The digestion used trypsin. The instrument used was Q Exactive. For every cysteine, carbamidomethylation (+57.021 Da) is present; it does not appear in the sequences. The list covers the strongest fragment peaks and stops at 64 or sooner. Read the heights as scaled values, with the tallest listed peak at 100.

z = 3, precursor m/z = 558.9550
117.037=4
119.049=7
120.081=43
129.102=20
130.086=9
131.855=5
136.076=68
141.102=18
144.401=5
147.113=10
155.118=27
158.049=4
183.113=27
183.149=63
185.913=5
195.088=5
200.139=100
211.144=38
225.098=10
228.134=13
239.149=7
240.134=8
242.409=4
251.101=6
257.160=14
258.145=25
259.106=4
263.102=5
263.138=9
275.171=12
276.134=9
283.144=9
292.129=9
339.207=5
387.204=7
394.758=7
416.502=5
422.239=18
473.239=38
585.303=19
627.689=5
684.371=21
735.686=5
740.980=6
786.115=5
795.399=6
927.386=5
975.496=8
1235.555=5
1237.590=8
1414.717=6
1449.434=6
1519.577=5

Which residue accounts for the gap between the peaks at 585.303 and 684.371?
It works out to 99.068, which fits valine (V) (residue mass 99.068).

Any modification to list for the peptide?
No modifications to list.

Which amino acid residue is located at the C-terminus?
Residue: lysine (K).

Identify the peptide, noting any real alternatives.
NIPIFDYQVYFQK - 99%

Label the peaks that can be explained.
a2 at 200.139 | immonium Y at 136.076 | int IP-CO at 183.149 | immonium F at 120.081 | int PIFD at 473.239 | int IP at 211.144 | y2-NH3 at 258.145 | y5 at 684.371 | y1-H2O at 129.102 | y4 at 585.303 | y3 at 422.239 | y2-H2O at 257.160 | b2 at 228.134 | y2 at 275.171 | y1 at 147.113 | int FQ at 276.134 | int VY at 263.138 | int YQ at 292.129 | y1-NH3 at 130.086 | y7 at 975.496 | y9 at 1237.590 | y6-NH3 at 795.399 | int FD at 263.102

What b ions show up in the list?
b2.

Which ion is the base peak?
The peak at m/z 200.139 is a2: the first 2 residues (NI), charge 1+, minus CO.

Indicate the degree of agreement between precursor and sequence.
The calculated m/z equals 558.9557; accordingly, the error equals -1.3 ppm.